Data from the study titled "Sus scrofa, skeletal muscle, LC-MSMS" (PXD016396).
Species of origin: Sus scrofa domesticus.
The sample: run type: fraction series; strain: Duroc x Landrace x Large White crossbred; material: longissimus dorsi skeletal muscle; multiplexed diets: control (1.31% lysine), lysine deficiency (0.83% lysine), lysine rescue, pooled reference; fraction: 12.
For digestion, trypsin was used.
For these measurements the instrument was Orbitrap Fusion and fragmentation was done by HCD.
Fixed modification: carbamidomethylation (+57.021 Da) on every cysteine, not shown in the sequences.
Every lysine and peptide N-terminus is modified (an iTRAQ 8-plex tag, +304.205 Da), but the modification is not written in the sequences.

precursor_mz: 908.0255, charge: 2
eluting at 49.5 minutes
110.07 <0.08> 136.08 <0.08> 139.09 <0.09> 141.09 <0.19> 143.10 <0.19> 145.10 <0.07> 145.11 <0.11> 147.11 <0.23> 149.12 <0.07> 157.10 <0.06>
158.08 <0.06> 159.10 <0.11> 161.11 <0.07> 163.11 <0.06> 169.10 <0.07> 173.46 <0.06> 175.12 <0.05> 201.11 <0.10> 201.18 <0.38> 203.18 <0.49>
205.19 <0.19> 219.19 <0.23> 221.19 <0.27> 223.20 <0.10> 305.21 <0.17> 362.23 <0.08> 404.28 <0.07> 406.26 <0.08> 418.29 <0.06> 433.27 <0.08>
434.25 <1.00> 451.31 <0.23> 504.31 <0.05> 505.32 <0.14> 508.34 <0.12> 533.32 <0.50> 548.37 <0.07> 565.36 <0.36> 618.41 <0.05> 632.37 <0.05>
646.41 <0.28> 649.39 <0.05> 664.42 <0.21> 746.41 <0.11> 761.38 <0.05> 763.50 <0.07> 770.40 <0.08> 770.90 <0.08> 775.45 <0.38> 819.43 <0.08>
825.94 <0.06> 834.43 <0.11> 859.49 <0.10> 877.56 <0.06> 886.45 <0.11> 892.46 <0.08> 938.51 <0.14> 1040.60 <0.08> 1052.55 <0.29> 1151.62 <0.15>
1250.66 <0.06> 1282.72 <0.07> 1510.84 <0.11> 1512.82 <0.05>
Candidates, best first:
1. EVLEYNVVGGK (high, 99%)
Formula: C68[13C]14H135N19[15N]2O24 | Intensity explained: 46% | Bonds covered: 10 of 10 | Neutral mass: 1814.036 Da
Fragment annotation:
110.07 <0.08>[unassigned] 136.08 <0.08>[imm. Y] 139.09 <0.09>[unassigned] 141.09 <0.19>[unassigned] 143.10 <0.19>[unassigned] 145.10 <0.07>[unassigned] 145.11 <0.11>[unassigned] 147.11 <0.23>[unassigned] 149.12 <0.07>[unassigned] 157.10 <0.06>[int(VG)]
158.08 <0.06>[unassigned] 159.10 <0.11>[unassigned] 161.11 <0.07>[unassigned] 163.11 <0.06>[unassigned] 169.10 <0.07>[unassigned] 173.46 <0.06>[unassigned] 175.12 <0.05>[unassigned] 201.11 <0.10>[unassigned] 201.18 <0.38>[unassigned] 203.18 <0.49>[unassigned]
205.19 <0.19>[unassigned] 219.19 <0.23>[unassigned] 221.19 <0.27>[unassigned] 223.20 <0.10>[unassigned] 305.21 <0.17>[unassigned] 362.23 <0.08>[unassigned] 404.28 <0.07>[unassigned] 406.26 <0.08>[a1] 418.29 <0.06>[unassigned] 433.27 <0.08>[unassigned]
434.25 <1.00>[b1] 451.31 <0.23>[y1] 504.31 <0.05>[unassigned] 505.32 <0.14>[a2] 508.34 <0.12>[y2] 533.32 <0.50>[b2] 548.37 <0.07>[unassigned] 565.36 <0.36>[y3] 618.41 <0.05>[a3] 632.37 <0.05>[unassigned]
646.41 <0.28>[b3] 649.39 <0.05>[unassigned] 664.42 <0.21>[y4] 746.41 <0.11>[unassigned] 761.38 <0.05>[unassigned] 763.50 <0.07>[y5] 770.40 <0.08>[unassigned] 770.90 <0.08>[unassigned] 775.45 <0.38>[b4] 819.43 <0.08>[unassigned]
825.94 <0.06>[unassigned] 834.43 <0.11>[unassigned] 859.49 <0.10>[unassigned] 877.56 <0.06>[unassigned] 886.45 <0.11>[unassigned] 892.46 <0.08>[unassigned] 938.51 <0.14>[b5] 1040.60 <0.08>[y7] 1052.55 <0.29>[b6] 1151.62 <0.15>[b7]
1250.66 <0.06>[b8] 1282.72 <0.07>[y9] 1510.84 <0.11>[unassigned] 1512.82 <0.05>[unassigned]